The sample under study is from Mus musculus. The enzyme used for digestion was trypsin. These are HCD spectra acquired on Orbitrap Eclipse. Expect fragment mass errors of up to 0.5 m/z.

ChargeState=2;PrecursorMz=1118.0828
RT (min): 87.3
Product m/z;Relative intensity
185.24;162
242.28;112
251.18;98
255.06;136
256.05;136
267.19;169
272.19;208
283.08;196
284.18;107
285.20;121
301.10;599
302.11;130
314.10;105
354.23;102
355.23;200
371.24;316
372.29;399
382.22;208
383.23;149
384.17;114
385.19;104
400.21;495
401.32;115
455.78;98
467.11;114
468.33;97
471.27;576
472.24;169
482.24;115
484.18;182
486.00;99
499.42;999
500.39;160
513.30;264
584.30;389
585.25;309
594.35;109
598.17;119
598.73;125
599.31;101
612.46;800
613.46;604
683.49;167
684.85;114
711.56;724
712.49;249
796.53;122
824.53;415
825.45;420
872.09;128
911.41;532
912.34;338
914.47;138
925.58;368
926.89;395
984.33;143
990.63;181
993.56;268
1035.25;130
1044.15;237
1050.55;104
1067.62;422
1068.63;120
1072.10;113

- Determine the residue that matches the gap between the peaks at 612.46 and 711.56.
  The spacing comes out at 99.10. That corresponds to valine (V), residue mass 99.07.

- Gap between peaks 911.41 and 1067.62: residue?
  Between the peaks lies a gap of 156.21, matching arginine (R), for which the residue mass is 156.10.

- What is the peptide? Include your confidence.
  KGDVVIVLTGWRPGSGFTNTM
Estimated probability: 0.99
Close rivals: none in contention

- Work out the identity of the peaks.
  * 251.18 = y2+
* 283.08 = b3-H2O+
* 301.10 = b3+
* 372.29 = a4+
* 382.22 = b4-H2O+
* 400.21 = b4+
* 401.32 = b4+ M+1
* 482.24 = b5-NH3+
* 499.42 = b5+
* 500.39 = b5+ M+1
* 594.35 = b6-H2O+
* 612.46 = b6+
* 683.49 = a7+
* 711.56 = b7+
* 712.49 = b7+ M+1
* 796.53 = a8+ or y8-H2O+
* 824.53 = b8+
* 911.41 = y9+
* 912.34 = y9+ M+1
* 925.58 = b9+
* 1050.55 = y10-NH3+
* 1067.62 = y10+
* 1068.63 = y10+ M+1

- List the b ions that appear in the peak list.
  b3, b4, b5, b6, b7, b8 and b9.

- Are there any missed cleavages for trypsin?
  1; cleavage was missed after K1.

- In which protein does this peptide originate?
  Pyruvate kinase PKM (Pkm, P52480), residues 505 to 525.

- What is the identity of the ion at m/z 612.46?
  m/z 612.46: b6+, the first 6 residues (KGDVVI), charge 1+.